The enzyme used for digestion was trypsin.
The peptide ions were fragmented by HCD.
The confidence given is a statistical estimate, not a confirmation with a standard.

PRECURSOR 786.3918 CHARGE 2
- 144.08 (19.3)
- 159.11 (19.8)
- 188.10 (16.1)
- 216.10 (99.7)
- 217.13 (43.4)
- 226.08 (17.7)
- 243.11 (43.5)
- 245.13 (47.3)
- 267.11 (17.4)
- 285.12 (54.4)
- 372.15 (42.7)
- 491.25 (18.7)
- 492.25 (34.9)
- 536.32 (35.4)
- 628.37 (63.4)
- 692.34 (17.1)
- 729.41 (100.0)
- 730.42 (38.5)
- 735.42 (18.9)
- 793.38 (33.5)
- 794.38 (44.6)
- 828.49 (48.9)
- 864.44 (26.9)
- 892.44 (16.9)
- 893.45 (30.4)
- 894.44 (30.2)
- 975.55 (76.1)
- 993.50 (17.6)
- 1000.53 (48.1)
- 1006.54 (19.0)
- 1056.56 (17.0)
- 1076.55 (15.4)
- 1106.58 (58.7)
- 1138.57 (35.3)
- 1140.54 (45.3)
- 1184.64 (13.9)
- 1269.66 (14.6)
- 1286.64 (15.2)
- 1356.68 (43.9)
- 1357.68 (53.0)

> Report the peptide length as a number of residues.
The peptide is 14 residues long.

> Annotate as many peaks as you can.
628.37 -> y6; 729.41 -> y7 +T; 828.49 -> y8 +V; 975.55 -> y9 +F; 1106.58 -> y10 +M; 1269.66 -> y11 +Y; 1356.68 -> y12 +S; 216.10 -> b2 +NT; 285.12 -> b3-H2O; 188.10 -> a2; 1357.68 -> y12 isotope

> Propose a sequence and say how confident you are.
NTSYMFVTGPDVIK [99%]

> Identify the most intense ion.
You are looking at y7 at m/z 729.41, which corresponds to the last 7 residues (TGPDVIK), charge 1+.